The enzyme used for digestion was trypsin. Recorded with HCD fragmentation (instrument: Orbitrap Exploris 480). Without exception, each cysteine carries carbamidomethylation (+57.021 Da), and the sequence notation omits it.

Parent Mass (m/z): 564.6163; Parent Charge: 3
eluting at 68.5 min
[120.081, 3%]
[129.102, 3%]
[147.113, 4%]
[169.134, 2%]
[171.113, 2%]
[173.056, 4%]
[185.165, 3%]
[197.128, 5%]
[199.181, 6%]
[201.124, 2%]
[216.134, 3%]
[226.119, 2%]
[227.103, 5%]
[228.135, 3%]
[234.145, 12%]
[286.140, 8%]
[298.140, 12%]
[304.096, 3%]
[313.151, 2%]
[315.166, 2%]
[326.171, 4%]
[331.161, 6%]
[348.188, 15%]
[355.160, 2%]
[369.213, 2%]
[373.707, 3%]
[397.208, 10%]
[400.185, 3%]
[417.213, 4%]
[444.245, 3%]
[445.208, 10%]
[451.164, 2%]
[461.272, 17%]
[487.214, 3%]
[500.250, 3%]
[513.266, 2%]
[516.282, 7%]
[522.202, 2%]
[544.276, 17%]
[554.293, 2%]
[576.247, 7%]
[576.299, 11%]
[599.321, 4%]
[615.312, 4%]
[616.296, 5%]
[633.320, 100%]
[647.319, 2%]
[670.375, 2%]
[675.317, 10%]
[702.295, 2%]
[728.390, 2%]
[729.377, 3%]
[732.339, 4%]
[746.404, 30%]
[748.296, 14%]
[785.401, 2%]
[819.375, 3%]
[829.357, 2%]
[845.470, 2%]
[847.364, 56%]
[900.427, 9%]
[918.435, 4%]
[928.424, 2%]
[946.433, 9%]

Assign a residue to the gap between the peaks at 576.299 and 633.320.
Measured gap 57.021 versus residue mass 57.021: a match to glycine (G).

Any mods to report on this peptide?
Nope.

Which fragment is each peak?
y1 +K: 147.113
y2 +S: 234.145
y3 +N: 348.188
y4 +L: 461.272
y5 +D: 576.299
y6 +G: 633.320
y7 +I: 746.404
y7²⁺: 373.707
y8 +V: 845.470
b2 +VP: 197.128
b3 +E: 326.171
b4 +A: 397.208
b5 +F: 544.276
b6 +M: 675.317
b7 +G: 732.339
b8 +D: 847.364
b9 +V: 946.433
y1-H2O: 129.102
y2-H2O: 216.134
y3-NH3: 331.161
y4-NH3: 444.245
y6-H2O: 615.312
y6-NH3: 616.296
y7-H2O: 728.390
y7-NH3: 729.377
b8-H2O: 829.357
b9-H2O: 928.424
a2: 169.134
a4: 369.213
a5: 516.282
a6: 647.319
a8: 819.375
a9: 918.435
internal IG: 171.113
internal GD: 173.056
internal PE: 227.103
internal LN: 228.135
internal IGD: 286.140
internal PEA: 298.140
internal MGD: 304.096
internal LNS: 315.166
internal GDLN: 400.185
internal PEAF: 445.208
internal FMGD: 451.164
internal PEAFM: 576.247
imm F: 120.081

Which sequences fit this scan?
VPEAFMGDVIGDLNSK 98%